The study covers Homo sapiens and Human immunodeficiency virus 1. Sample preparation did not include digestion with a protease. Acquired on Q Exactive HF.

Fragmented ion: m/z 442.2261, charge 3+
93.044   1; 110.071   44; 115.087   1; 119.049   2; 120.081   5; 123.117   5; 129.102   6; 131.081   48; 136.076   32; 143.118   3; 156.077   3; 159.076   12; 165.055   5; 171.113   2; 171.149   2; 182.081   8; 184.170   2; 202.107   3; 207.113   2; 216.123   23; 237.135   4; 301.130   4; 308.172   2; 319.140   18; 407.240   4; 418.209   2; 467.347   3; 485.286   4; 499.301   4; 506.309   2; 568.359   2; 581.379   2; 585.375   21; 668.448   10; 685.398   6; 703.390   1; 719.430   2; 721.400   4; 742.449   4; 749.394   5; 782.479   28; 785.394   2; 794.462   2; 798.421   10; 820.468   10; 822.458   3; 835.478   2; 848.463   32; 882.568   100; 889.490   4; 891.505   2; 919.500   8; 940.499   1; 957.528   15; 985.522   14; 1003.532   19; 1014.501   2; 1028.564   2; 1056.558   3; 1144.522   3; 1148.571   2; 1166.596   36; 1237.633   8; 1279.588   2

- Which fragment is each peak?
  - y1 +Y, 182.081
- y2 +H, 319.140
- y3 +V, 418.209
- y7, 889.490
- y8 +N, 1003.532
- y9 +Y, 1166.596
- y10 +A, 1237.633
- b2 +SA, 159.076
- y2-18, 301.130
- y8-18, 985.522
- a2, 131.081
- imm. H, 110.071
- imm. Y, 136.076

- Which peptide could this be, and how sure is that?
  * SAYNTRTIVHY (99%)

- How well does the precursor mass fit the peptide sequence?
  m/z calculated: 442.2263. Resulting error: -0.5 ppm.

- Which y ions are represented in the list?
  y1, y2, y3, y7, y8, y9 and y10.

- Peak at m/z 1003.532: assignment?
  Peak at m/z 1003.532, assigned y8: the last 8 residues (NTRTIVHY), charge 1+.